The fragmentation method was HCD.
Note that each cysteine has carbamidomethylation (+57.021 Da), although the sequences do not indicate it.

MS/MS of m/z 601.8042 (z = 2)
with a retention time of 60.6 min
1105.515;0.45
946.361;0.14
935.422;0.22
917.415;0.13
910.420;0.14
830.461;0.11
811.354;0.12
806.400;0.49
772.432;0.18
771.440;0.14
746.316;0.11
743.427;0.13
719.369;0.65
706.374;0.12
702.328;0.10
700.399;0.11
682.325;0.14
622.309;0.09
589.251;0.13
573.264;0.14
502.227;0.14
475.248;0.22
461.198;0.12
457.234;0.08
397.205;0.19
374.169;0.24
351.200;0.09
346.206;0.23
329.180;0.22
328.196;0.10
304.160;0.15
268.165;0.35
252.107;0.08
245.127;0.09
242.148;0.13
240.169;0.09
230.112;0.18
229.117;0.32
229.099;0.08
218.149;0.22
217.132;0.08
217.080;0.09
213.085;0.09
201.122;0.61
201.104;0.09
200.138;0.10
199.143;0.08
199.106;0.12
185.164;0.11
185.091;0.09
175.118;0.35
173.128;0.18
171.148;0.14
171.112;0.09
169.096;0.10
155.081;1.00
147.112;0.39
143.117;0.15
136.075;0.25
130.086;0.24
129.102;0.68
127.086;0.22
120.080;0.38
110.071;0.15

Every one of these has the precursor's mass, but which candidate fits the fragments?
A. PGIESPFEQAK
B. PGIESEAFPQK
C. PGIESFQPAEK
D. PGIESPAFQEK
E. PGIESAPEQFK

PGIESPFEQAK, labeled A.

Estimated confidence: secure
Ion assignments: imm(F) at 120.080, a2 at 127.086, y1-H2O at 129.102, y1-NH3 at 130.086, internal-GI-CO at 143.117, y1 at 147.112, b2 at 155.081, internal-GI at 171.112, internal-SP at 185.091, y2-H2O at 200.138, y2-NH3 at 201.122, internal-ES at 217.080, internal-PF-CO at 217.132, y2 at 218.149, a3 at 240.169, internal-PF at 245.127, b3 at 268.165, y3-H2O at 328.196, y3-NH3 at 329.180, y3 at 346.206, internal-PFE at 374.169, b4 at 397.205, y4-H2O at 457.234, internal-ESPF at 461.198, y4 at 475.248, internal-PFEQ at 502.227, internal-PFEQA at 573.264, y6 at 719.369, y7 at 806.400